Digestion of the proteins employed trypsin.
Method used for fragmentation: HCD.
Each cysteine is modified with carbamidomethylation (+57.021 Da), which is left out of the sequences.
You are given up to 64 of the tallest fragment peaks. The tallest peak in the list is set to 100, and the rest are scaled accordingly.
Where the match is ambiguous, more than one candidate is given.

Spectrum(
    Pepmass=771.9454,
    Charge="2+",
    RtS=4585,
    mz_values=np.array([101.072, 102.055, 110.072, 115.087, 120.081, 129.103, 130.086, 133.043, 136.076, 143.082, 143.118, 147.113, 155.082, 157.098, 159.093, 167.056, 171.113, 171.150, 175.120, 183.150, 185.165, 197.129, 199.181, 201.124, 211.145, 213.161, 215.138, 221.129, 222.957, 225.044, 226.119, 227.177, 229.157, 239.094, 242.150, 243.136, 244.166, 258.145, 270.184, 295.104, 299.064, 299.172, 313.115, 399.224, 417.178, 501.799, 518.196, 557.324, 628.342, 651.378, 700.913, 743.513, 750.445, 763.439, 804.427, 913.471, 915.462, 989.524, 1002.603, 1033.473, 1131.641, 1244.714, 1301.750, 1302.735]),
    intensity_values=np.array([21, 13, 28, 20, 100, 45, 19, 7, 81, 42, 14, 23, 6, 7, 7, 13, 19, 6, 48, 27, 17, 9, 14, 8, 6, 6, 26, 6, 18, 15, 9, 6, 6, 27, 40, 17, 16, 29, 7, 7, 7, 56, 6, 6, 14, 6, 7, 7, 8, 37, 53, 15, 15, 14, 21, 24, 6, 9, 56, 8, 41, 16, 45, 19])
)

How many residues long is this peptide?
The peptide has 14 residues.

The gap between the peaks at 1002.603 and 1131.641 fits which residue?
The distance between the peaks is 129.038, which fits the residue mass of glutamate (E), 129.043.

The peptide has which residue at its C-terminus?
Arginine [R].

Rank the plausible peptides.
1. [Carbamyl]-VVGLEGSDKLTILR	0.99

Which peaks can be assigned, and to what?
y1: 175.12
y6: 743.51
y9: 1002.60
y9 2+: 501.80
y10: 1131.64
y11: 1244.71
y12: 1301.75
y12 2+: 651.38
y13 2+: 700.91
b1: 143.08
b2: 242.15
b3: 299.17
b12 2+: 628.34
y10-H2O 2+: 557.32
a1: 115.09
p-NH3 2+: 763.44
internal VGL: 270.18
internal VGLE: 399.22
imm(E): 102.06